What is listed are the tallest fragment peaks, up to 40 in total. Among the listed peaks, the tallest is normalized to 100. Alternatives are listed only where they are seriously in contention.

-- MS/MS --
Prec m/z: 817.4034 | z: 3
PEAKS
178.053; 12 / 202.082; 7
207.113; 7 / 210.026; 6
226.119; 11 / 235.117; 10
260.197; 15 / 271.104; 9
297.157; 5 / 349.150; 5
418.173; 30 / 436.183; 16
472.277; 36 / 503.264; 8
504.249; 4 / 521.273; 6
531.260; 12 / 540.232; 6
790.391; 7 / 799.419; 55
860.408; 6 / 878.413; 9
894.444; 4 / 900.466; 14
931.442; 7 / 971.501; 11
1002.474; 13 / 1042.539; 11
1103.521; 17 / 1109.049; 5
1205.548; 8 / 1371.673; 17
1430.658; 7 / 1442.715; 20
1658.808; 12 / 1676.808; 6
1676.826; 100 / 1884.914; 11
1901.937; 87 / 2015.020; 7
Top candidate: FSNSIPQPHAGNSAAATPTEPDLK 99%
Modified residues: none
Chemical formula: C106H164N30O37
Monoisotopic mass: 2449.1874 Da
Error: +0.4 ppm
Share of listed intensity explained: 79%
Backbone bonds with an ion: 13 of 23
Protein's organism: Mus musculus
Residues the ladder does not order: F1-N3, P6-Q7, G11-A14, P18-E20, P21-D22, L23-K24
Labelled peaks:
1676.83  y17
1901.94  y19
799.42  y7
472.28  y4
418.17  b4-18
1442.72  y15
1371.67  y14
436.18  b4
260.20  y2
900.47  y8
1658.81  y17-18
531.26  b5-18
971.50  y9
1042.54  y10
1884.91  y19-17
226.12  internal PQ
235.12  internal PH
207.11  a2
2015.02  y20
790.39  y16^2+
202.08  internal SN
540.23  internal PTEPD
349.15  b3

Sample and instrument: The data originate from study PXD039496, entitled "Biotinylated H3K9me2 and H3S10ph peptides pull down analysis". The sample comes from Mus musculus. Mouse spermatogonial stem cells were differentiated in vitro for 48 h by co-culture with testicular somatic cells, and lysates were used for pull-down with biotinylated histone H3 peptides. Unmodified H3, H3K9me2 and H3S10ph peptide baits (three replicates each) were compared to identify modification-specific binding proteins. The sample: strain: EGFP-SSC cell line; material: spermatogonial stem cell lysate; treatment: H3K9me2 peptide bait; time: 48 h differentiation co-culture; extract: biotin-streptavidin peptide pull-down, on-bead digest. Proteins were cut into peptides with trypsin. Mass spectrometer used: Orbitrap Fusion Lumos. Peaks come from MaxQuant's processed lists, in which most multiply charged fragments are given as 1+.